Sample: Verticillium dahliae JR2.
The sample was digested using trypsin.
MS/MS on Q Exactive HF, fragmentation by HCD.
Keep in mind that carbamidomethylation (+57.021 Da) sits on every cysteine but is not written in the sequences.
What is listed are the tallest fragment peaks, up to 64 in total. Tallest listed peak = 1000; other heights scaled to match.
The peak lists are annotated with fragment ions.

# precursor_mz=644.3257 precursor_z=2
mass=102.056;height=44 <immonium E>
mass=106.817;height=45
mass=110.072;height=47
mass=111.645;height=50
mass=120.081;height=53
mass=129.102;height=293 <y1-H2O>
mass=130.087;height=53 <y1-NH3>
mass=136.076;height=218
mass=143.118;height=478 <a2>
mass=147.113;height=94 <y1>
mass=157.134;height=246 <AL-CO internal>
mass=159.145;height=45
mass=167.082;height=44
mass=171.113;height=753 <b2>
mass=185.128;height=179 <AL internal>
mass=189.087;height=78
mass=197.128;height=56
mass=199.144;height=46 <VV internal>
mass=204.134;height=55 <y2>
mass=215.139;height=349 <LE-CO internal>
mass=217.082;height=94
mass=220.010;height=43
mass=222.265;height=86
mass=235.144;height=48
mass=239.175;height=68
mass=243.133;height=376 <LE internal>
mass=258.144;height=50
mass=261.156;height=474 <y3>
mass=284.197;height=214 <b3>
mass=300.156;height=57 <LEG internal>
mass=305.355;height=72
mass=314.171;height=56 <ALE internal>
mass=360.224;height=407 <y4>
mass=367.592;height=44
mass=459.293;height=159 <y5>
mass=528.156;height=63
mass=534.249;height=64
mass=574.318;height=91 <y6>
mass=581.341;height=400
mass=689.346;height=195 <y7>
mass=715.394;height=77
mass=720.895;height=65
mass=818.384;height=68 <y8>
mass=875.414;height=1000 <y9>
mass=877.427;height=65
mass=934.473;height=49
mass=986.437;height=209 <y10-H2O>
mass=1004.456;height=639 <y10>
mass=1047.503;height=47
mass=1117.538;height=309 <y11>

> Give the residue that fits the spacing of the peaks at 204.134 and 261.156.
Gap: 57.022 | Match: glycine (G) | Residue mass: 57.021

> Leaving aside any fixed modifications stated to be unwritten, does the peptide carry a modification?
The answer is no.

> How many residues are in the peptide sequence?
It has 13 residues.

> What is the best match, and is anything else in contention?
VALEGEDDVVGGK
Match confidence: 99%

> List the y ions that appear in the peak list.
y1, y2, y3, y4, y5, y6, y7, y8, y9, y10 and y11.

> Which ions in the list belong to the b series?
b2 and b3.

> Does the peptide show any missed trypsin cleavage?
There are none.